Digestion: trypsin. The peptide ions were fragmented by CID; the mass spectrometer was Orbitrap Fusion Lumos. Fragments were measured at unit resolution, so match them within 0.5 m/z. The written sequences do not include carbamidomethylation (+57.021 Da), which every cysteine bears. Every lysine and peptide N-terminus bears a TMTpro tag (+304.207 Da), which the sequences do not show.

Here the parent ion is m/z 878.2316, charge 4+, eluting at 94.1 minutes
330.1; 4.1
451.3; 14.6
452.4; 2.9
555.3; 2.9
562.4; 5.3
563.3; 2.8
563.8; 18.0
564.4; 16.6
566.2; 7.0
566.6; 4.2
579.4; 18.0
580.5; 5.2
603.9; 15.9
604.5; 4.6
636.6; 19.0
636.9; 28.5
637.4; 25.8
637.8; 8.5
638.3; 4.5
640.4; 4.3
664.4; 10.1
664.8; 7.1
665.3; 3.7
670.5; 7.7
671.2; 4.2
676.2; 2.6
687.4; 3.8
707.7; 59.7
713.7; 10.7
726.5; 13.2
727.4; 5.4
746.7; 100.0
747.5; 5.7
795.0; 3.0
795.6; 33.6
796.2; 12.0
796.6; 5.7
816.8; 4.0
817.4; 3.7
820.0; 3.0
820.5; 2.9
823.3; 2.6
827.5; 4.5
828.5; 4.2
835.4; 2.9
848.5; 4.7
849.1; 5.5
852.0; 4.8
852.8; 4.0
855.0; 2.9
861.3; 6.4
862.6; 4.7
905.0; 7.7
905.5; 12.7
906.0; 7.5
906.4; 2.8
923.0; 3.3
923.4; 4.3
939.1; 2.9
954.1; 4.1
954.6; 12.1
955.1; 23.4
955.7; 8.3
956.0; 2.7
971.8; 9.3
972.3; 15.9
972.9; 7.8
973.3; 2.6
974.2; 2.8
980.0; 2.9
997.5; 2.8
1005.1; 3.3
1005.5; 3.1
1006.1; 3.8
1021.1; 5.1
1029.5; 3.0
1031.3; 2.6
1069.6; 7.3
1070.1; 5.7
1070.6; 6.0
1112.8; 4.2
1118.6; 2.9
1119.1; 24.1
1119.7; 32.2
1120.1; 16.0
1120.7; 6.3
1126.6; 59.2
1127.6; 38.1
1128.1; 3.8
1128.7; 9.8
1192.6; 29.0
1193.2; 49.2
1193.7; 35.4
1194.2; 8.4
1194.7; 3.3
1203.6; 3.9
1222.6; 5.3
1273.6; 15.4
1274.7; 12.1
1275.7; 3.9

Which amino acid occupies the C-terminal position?
K (lysine).

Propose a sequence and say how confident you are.
KLTAGEACAQGLVTEVFPDSTFQK, 99%

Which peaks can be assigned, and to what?
451.3 = y1; 579.4 = y2; 726.5 = y3; 827.5 = y4; 1029.5 = y6; 1126.6 = y7; 563.8 = y7 2+; 1273.6 = y8; 637.4 = y8 2+; 905.5 = b12 2+; 954.6 = b13 2+; 1005.1 = b14 2+; 1069.6 = b15 2+; 1119.1 = b16 2+; 1193.2 = b17 2+; 562.4 = y2-NH3; 452.4 = y1 13C; 580.5 = y2 13C; 727.4 = y3 13C; 1127.6 = y7 13C; 1274.7 = y8 13C

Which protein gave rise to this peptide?
Enoyl-CoA delta isomerase 2 (ECI2, O75521), residues 305 to 328.

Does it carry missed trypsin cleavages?
1 found, after K1.